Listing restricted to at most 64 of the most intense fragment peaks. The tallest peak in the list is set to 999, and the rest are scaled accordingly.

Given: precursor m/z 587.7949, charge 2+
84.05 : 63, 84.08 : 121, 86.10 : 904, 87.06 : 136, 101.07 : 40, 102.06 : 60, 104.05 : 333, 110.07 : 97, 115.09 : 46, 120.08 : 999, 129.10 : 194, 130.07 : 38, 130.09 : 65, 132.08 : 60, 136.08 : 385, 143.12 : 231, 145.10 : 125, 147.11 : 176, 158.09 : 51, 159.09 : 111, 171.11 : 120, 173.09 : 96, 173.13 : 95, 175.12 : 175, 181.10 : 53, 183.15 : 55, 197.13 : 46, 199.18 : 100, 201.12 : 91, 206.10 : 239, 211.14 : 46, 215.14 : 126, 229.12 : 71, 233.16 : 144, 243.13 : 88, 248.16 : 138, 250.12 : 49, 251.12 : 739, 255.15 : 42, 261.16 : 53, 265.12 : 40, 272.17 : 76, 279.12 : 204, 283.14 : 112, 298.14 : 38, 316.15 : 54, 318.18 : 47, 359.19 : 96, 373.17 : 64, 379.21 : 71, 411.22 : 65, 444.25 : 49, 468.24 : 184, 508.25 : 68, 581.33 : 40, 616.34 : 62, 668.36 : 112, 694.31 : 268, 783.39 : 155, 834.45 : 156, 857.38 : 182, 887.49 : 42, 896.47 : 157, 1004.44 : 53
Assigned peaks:
* 147.11 = y1 +K
* 248.16 = y2 +T
* 411.22 = y3 +Y
* 468.24 = y4 +G
* 581.33 = y5 +I
* 668.36 = y6 +S
* 783.39 = y7 +D
* 896.47 = y8 +I
* 279.12 = b2 +MF
* 129.10 = y1-H2O
* 130.09 = y1-NH3
* 251.12 = a2
* 143.12 = internal IG-CO
* 171.11 = internal IG
* 173.13 = internal SI-CO
* 201.12 = internal SI
* 229.12 = internal ID
* 233.16 = internal FI-CO
* 261.16 = internal FI
* 265.12 = internal YT
* 298.14 = internal IDS-H2O
* 316.15 = internal IDS
* 373.17 = internal DSIG
* 84.08 = imm. K-NH3
* 86.10 = imm. L/I
* 104.05 = imm. M
* 120.08 = imm. F
* 136.08 = imm. Y
Peptide: MFIDSIGYTK (0.99)
Chemical formula: C54H83N11O16S
Calculated mass: 1173.5740 Da
Share of listed intensity explained: 65%
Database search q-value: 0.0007

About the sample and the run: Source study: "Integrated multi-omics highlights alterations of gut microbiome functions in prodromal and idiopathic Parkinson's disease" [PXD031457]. Cleavage enzyme: trypsin. MS instrument: Q Exactive HF.